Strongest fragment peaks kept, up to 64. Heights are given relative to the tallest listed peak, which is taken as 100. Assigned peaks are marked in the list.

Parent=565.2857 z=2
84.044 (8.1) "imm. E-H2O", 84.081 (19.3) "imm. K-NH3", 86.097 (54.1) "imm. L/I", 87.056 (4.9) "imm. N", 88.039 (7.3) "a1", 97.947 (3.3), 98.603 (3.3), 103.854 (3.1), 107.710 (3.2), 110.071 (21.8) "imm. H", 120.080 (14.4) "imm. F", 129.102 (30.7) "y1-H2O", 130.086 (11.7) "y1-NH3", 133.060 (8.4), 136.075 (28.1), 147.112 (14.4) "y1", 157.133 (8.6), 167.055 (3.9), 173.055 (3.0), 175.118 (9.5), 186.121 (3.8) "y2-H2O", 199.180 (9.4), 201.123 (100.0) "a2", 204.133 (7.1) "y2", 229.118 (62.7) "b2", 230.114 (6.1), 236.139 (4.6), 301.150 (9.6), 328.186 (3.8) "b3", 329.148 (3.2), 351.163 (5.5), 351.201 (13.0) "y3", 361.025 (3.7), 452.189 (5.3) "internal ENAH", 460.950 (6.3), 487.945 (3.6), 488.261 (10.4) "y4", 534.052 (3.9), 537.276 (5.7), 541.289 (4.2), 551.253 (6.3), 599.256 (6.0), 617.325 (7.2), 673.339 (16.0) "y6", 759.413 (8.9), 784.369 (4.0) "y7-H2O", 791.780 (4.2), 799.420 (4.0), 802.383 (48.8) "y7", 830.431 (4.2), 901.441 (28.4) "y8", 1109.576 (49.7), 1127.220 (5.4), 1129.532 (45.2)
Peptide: DLVENAHFGK (prob. 0.99)
Modifications: none | Precursor mass error: +0.4 ppm | Backbone bonds with an ion: 7 of 9 | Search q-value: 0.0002 | Source protein: Acetylxylan esterase (Fjoh_4084, A5FCH2) | Protein positions: 378-387

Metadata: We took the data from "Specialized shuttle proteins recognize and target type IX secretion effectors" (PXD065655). The origin of the sample is Flavobacterium johnsoniae. Sample conditions: strain: CJ1827 (streptomycin-resistant derivative of ATCC 17061); material: cell lysate; medium: Casitone Yeast Extract (CYE); extract: anti-GFP co-immunoprecipitation after DSSO cross-linking. Protease used: trypsin. The instrument used was Q Exactive Plus. These are deconvoluted peaks, so an ion of higher charge, the precursor included, can appear at its 1+ m/z.